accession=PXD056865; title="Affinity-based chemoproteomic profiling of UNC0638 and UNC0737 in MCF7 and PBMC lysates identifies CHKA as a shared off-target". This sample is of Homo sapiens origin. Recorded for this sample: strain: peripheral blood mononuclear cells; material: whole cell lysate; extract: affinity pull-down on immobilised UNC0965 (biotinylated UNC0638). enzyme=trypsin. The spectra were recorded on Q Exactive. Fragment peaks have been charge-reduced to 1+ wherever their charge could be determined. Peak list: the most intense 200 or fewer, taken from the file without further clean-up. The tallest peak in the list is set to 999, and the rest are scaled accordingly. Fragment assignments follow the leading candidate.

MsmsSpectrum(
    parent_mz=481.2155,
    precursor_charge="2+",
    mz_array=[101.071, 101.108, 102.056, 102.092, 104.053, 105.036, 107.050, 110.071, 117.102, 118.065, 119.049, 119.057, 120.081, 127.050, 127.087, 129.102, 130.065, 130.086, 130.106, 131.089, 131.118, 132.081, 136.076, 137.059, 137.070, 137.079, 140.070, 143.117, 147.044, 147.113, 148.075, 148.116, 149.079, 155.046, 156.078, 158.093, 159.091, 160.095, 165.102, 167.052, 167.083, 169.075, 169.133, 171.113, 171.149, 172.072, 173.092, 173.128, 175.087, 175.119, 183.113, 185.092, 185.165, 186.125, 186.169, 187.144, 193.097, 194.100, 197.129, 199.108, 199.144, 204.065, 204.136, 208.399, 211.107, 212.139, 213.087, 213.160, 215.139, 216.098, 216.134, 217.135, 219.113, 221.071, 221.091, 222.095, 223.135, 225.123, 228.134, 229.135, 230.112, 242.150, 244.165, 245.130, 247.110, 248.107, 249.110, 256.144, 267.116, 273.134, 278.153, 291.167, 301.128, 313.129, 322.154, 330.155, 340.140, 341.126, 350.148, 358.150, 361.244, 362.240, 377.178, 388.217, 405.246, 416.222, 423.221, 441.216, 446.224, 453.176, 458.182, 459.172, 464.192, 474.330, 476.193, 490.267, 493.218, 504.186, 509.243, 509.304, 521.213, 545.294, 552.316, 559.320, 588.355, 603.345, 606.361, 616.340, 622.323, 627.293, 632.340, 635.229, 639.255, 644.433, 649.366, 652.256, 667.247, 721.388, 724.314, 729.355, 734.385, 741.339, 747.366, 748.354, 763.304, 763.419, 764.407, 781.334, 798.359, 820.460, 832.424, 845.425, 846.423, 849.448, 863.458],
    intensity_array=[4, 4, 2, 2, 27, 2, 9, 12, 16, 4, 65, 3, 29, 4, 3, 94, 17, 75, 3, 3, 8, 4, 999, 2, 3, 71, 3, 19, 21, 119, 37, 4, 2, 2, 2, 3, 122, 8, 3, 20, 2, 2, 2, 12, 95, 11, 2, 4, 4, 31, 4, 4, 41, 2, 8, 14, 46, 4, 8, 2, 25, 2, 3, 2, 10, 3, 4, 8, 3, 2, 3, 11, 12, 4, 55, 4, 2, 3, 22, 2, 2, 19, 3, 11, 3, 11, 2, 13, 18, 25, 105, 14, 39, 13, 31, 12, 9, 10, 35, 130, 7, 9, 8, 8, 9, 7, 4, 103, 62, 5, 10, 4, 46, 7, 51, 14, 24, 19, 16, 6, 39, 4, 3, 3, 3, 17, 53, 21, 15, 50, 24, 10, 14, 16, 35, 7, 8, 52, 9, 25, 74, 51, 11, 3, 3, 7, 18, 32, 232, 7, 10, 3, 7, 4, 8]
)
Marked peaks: immonium Y 136.076, y6 798.359, internal GNW 358.150, immonium W 159.091, y1 147.113, y2 278.153, y3 441.216, y1-H2O 129.102, y1-NH3 130.086, immonium Y iso1 137.079, b2 221.091, y5 741.339, y4 627.293, internal NWY 464.192, a2 193.097, b4 521.213, internal NW 301.128, internal WY 350.148, y6-NH3 781.334, internal WY-CO 322.154, immonium M 104.053, internal NW-CO 273.134, a4 493.218, b4-NH3 504.186, internal GN 172.072, y5-NH3 724.314, b5-NH3 667.247, immonium W iso1 160.095, b2 iso1 222.095, immonium K 101.108, a2 iso1 194.100, y1 iso1 148.116, y1-H2O iso1 130.106, y1-NH3 iso1 131.089
Matches:
1) YGNWYMK (0.99)
Share of listed intensity explained: 64%
Bond coverage: 6 of 6
Taxon: Homo sapiens
Observed mass: 960.416 Da